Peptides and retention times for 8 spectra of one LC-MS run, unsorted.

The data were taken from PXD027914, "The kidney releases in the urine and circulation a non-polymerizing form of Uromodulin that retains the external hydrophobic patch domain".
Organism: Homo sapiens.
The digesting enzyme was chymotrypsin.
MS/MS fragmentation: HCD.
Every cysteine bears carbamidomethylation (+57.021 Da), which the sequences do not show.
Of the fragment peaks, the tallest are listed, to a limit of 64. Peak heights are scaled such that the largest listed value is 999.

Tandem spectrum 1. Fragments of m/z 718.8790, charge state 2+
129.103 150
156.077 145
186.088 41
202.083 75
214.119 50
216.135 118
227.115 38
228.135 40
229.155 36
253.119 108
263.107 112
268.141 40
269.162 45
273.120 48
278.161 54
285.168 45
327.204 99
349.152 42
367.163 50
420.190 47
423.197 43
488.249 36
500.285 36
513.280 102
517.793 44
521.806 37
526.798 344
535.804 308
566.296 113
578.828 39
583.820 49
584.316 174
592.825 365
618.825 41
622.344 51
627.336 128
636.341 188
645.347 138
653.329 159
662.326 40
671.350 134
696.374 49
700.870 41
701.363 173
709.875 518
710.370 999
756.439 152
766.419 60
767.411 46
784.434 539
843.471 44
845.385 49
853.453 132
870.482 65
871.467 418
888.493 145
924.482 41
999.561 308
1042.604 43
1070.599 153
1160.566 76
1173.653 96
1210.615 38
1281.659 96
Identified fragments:
253.119: y2
367.163: y3
566.296: y5
653.329: y6
766.419: y7
924.482: y9
285.168: b2
513.280: b4
584.316: b5
671.350: b6
784.434: b7
871.467: b8
999.561: b9
500.285: b9++
1070.599: b10
535.804: b10++
592.825: b11++
636.341: b12++
349.152: y3-H2O
420.190: y4-H2O
268.141: b2-NH3
767.411: b7-NH3
526.798: b10-H2O++
583.820: b11-H2O++
627.336: b12-H2O++
756.439: a7
843.471: a8
1042.604: a10
709.875: precursor-H2O++
710.370: precursor-NH3++
186.088: int(AN)
202.083: int(NS)
216.135: int(SK)
273.120: int(ANS)
Proposed sequence: QRVEASISKANSF
Reliability: 99%
Elution time: 22.8 minutes

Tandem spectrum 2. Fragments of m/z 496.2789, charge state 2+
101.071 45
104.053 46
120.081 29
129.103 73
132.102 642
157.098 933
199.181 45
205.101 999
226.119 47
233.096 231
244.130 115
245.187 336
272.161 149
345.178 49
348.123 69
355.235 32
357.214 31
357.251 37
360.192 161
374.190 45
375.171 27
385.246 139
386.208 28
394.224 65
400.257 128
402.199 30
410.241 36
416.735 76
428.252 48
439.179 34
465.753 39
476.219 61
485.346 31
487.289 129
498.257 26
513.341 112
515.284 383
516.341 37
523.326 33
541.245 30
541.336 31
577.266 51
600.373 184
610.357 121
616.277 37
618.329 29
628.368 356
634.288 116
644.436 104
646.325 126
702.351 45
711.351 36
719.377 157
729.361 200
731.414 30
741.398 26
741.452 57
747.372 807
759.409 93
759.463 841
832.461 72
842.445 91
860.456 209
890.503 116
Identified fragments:
132.102: y1
245.187: y2
516.341: y5
644.436: y6
759.463: y7
890.503: y8
233.096: b2
348.123: b3
476.219: b4
577.266: b5
634.288: b6
747.372: b7
374.190: b7++
860.456: b8
741.452: y7-H2O
616.277: b6-H2O
729.361: b7-H2O
842.445: b8-H2O
205.101: a2
719.377: a7
832.461: a8
244.130: int(DK)
272.161: int(TGL)
345.178: int(DKT)
375.171: int(MDK)
385.246: int(TGLL)
400.257: int(KTGL)
402.199: int(DKTG)
104.053: M immonium
Proposed sequence: TMDKTGLLL
Reliability: 99%
Elution time: 58.9 minutes

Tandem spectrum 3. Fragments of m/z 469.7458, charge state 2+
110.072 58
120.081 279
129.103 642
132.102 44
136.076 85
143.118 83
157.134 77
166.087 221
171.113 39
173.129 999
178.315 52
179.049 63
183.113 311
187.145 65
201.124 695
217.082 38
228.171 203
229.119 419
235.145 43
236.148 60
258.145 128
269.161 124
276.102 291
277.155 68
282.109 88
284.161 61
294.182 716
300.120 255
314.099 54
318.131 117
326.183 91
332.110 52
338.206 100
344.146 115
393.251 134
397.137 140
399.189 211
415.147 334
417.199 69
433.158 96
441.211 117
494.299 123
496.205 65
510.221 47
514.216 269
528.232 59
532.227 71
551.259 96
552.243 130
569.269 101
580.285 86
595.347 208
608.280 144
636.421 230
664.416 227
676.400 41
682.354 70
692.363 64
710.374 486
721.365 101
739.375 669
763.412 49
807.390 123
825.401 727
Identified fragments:
166.087: y1
294.182: y2
393.251: y3
494.299: y4
595.347: y5
710.374: y6
825.401: y7
229.119: b2
344.146: b3
277.155: y2-NH3
692.363: y6-H2O
807.390: y7-H2O
528.232: b5-H2O
201.124: a2
300.120: int(DTT-H2O)
314.099: int(DDT-H2O)
318.131: int(DTT)
332.110: int(DDT)
417.199: int(DTTV)
433.158: int(DDTT)
120.081: F immonium
Proposed sequence: LDDTTVKF
Reliability: 95%
Elution time: 43.8 minutes

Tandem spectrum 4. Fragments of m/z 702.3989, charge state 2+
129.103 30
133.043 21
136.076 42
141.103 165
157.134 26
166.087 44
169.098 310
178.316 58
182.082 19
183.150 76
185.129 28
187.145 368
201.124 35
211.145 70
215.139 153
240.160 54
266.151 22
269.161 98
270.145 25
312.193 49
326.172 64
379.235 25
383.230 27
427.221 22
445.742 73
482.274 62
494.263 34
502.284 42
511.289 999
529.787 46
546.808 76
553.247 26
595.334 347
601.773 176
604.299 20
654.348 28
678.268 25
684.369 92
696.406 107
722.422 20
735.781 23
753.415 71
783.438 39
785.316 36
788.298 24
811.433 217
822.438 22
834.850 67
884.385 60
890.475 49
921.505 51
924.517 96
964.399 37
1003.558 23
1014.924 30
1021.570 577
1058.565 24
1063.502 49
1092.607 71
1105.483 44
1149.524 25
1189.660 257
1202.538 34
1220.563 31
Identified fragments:
269.161: y2
482.274: y4
696.406: y6
811.433: y7
924.517: y8
1021.570: y9
511.289: y9++
1092.607: y10
546.808: y10++
1189.660: y11
595.334: y11++
215.139: b2
312.193: b3
383.230: b4
1003.558: y9-H2O
502.284: y9-H2O++
187.145: a2
141.103: int(PA-CO)
169.098: int(PA)
183.150: int(LP-CO)
211.145: int(LP)
266.151: int(PAP)
326.172: int(PLD)
379.235: int(LPAP)
427.221: int(PLDT)
494.263: int(PAPLD)
654.348: int(PLDTIN)
Proposed sequence: TLPAPLDTINVHL
Reliability: 99%
Elution time: 123.7 minutes

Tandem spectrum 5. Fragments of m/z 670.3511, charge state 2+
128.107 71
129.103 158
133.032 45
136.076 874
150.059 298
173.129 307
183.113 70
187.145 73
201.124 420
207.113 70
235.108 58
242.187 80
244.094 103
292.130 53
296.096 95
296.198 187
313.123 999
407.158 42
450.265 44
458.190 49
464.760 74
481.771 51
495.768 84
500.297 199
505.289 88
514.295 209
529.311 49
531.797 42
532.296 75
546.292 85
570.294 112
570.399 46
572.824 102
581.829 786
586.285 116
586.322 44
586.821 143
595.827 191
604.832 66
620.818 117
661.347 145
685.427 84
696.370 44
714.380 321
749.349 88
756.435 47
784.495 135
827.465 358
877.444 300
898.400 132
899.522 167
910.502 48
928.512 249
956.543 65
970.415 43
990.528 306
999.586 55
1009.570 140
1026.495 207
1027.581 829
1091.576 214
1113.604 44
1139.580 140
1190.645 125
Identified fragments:
150.059: y1
313.123: y2
898.400: y8
1026.495: y9
1139.580: y10
570.294: y10++
620.818: y11++
201.124: b2
570.399: b5
685.427: b6
784.495: b7
899.522: b8
450.265: b8++
956.543: b9
1027.581: b10
514.295: b10++
1190.645: b11
595.827: b11++
183.113: b2-H2O
296.198: b3-H2O
1009.570: b10-H2O
505.289: b10-H2O++
586.821: b11-H2O++
173.129: a2
999.586: a10
661.347: precursor-H2O++
207.113: int(AY-CO)
235.108: int(AY)
242.187: int(IK)
244.094: int(DGA)
292.130: int(GAY)
407.158: int(DGAY)
136.076: Y immonium
Proposed sequence: VTIKKDVDGAYM
Reliability: 99%
Elution time: 30.1 minutes

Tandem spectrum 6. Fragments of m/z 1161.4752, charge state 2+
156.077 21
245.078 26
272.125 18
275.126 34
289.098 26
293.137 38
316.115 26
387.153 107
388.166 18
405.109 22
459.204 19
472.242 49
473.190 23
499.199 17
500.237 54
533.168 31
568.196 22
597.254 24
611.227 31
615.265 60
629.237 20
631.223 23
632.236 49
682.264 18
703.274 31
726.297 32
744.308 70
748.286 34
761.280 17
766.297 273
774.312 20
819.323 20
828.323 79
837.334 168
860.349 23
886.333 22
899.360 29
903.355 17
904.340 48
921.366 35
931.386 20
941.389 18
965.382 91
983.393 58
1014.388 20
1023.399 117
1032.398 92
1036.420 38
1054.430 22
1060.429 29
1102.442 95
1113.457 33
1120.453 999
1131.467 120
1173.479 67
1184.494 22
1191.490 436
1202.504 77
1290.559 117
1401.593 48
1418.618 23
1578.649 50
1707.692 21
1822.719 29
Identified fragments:
156.077: y1
293.137: y2
568.196: y4
766.297: y6
837.334: y7
1023.399: y9
1120.453: y10
1191.490: y11
1290.559: y12
1418.618: y13
1578.649: y14
1707.692: y15
1822.719: y16
272.125: b3
387.153: b4
500.237: b5
615.265: b6
744.308: b7
904.340: b8
1032.398: b9
1131.467: b10
1202.504: b11
275.126: y2-H2O
748.286: y6-H2O
819.323: y7-H2O
1102.442: y10-H2O
1173.479: y11-H2O
1401.593: y13-NH3
903.355: y16-NH3++
597.254: b6-H2O
726.297: b7-H2O
886.333: b8-H2O
1014.388: b9-H2O
1113.457: b10-H2O
1184.494: b11-H2O
472.242: a5
245.078: int(ED)
289.098: int(CQ)
316.115: int(AED)
388.166: int(CQV)
405.109: int(DEC)
459.204: int(CQVA)
473.190: int(EDID)
533.168: int(DECQ)
611.227: int(PTCDH)
Proposed sequence: AAEDIDECQVAPGEAPTCDHH
Reliability: 99%
Elution time: 37.1 minutes

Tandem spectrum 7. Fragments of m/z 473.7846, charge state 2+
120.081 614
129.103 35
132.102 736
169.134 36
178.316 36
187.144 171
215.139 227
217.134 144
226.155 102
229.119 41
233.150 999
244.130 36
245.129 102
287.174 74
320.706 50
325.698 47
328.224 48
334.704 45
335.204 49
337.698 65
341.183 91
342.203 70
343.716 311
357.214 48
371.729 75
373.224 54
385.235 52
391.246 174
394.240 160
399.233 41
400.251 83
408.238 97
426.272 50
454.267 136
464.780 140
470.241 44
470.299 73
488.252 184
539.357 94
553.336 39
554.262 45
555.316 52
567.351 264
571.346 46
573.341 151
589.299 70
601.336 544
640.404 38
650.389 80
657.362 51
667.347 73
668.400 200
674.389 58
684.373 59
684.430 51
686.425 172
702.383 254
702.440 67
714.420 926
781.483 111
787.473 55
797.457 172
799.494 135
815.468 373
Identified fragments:
132.102: y1
233.150: y2
702.440: y6
799.494: y7
400.251: y7++
245.129: b2
373.224: b3
488.252: b4
601.336: b5
714.420: b6
815.468: b7
408.238: b7++
215.139: y2-H2O
328.224: y3-H2O
684.430: y6-H2O
781.483: y7-H2O
391.246: y7-H2O++
470.241: b4-H2O
797.457: b7-H2O
399.233: b7-H2O++
217.134: a2
573.341: a5
686.425: a6
787.473: a7
464.780: precursor-H2O++
226.155: int(PK)
229.119: int(DI)
244.130: int(KD)
341.183: int(PKD)
342.203: int(DIL)
357.214: int(KDI)
454.267: int(PKDI)
470.299: int(KDIL)
567.351: int(PKDIL)
668.400: int(PKDILT)
120.081: F immonium
Proposed sequence: FPKDILTL
Reliability: 99%
Elution time: 93.1 minutes

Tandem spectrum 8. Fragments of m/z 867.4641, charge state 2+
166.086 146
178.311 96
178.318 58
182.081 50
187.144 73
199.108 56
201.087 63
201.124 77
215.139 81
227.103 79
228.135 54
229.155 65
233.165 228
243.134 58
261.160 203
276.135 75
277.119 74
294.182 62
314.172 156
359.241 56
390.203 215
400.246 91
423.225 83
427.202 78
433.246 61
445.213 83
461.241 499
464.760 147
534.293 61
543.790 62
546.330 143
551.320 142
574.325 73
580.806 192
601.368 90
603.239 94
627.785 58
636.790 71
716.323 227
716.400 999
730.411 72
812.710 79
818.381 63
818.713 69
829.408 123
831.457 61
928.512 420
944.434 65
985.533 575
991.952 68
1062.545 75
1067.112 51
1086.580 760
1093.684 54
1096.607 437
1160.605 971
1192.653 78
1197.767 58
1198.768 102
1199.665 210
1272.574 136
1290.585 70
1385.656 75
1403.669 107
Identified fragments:
166.086: y1
294.182: y2
716.400: y6
1160.605: y10
580.806: y10++
261.160: b2
390.203: b3
461.241: b4
574.325: b5
1096.607: y10-CH4SO
233.165: a2
433.246: a4
546.330: a5
314.172: int(LEA)
423.225: int(PPEV)
445.213: int(IPM(ox)S)
551.320: int(PPEVK)
Proposed sequence: FLEAIPM(ox)SIPPEVKF
Reliability: 98%
Elution time: 130.8 minutes